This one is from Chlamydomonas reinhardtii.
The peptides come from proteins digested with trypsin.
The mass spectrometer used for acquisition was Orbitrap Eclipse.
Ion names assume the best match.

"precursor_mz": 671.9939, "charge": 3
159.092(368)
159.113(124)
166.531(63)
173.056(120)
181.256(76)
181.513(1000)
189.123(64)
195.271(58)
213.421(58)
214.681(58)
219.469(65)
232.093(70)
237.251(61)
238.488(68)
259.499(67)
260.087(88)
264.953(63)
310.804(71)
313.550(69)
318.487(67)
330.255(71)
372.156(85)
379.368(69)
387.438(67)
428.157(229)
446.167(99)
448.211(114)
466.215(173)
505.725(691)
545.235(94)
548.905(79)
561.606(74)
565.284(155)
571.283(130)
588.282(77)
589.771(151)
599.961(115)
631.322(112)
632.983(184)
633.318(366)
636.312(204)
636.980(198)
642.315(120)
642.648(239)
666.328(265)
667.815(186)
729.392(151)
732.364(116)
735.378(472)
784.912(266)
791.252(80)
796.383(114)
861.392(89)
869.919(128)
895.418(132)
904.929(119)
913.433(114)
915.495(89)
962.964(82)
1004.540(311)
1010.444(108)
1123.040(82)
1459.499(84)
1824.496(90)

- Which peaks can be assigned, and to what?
  159.092 is immonium W, 173.056 is b2, 189.123 is y2, 232.093 is a3, 260.087 is b3, 428.157 is b4-H2O, 446.167 is b4, 448.211 is b8^2+, 466.215 is internal GHRD, 505.725 is b9^2+, 545.235 is b5, 589.771 is b11^2+, 666.328 is parent-NH3^3+, 667.815 is b13^2+, 735.378 is y14^2+, 784.912 is y15^2+, 796.383 is b15^2+, 869.919 is b16^2+, 895.418 is b8, 904.929 is b17-NH3^2+, 913.433 is b17^2+, 962.964 is b18^2+, 1004.540 is y10, 1010.444 is b9

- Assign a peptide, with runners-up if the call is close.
  DGSWVGHRDPAVGKEFSVA
Estimated probability: 99%
Other possibilities: none found

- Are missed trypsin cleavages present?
  Yes, 2; the enzyme did not cut after R8 and K14.